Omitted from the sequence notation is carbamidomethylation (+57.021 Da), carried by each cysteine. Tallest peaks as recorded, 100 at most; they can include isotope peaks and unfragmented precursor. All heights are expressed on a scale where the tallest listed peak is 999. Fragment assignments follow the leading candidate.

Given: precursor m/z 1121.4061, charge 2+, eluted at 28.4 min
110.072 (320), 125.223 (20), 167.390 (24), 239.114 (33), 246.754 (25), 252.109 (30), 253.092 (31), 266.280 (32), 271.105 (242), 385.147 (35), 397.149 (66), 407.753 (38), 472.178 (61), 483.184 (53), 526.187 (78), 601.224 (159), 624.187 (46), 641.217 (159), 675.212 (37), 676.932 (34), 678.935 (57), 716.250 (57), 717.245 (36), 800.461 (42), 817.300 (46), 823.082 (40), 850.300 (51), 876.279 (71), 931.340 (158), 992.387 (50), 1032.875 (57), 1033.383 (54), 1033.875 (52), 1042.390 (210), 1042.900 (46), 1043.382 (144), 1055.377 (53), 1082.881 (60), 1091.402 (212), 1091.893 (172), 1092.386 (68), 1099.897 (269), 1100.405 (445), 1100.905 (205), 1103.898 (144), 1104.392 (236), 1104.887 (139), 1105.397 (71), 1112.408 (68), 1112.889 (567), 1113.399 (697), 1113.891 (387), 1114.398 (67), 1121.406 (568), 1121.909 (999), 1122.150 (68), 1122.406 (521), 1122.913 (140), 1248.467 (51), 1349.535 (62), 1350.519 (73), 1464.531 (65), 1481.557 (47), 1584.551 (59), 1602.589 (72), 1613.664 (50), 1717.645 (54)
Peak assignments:
- y2, 271.105
- y3, 385.147
- y4, 472.178
- y5, 601.224
- y6, 716.250
- y7, 817.300
- y8, 931.340
- y11, 1248.467
- y13, 1464.531
- y18(2+), 1042.390
- b3, 397.149
- b4, 526.187
- b5, 641.217
- y2-H2O, 253.092
- y14-NH3, 1584.551
- y15-NH3(2+), 850.300
- precursor-H2O(2+), 1112.408
- precursor-NH3(2+), 1112.889
- precursor(2+), 1121.406
- internal TH, 239.114
- internal NH, 252.109
- internal THED, 483.184
- imm(H), 110.072
- y18(2+) M+1, 1042.900
- precursor-NH3(2+) M+1, 1113.399
- precursor-NH3(2+) M+2, 1113.891
- precursor-NH3(2+) M+3, 1114.398
- precursor(2+) M+1, 1121.909
- precursor(2+) M+2, 1122.406
- precursor(2+) M+3, 1122.913
Sequences that fit:
- (+43.01)-DTHEDHDTSTENTDESNHD: 99%
PTMs: carbamylation on the N-terminus; Molecular formula: C84H120N28O45; Calculated monoisotopic mass: 2240.7962 Da; Precursor mass error: +0.6 ppm; Share of listed intensity explained: 64%; Bonds covered: 13 of 18; Taxon: Homo sapiens; Residues the ladder does not order: T2-H3, D7-T8, S9-E11, H18-D19

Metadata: The sample analysed here came from Homo sapiens. Sample conditions: strain: HEK293T; material: cells; method: Q Exactive, data-dependent MS/MS. Fragmented using HCD.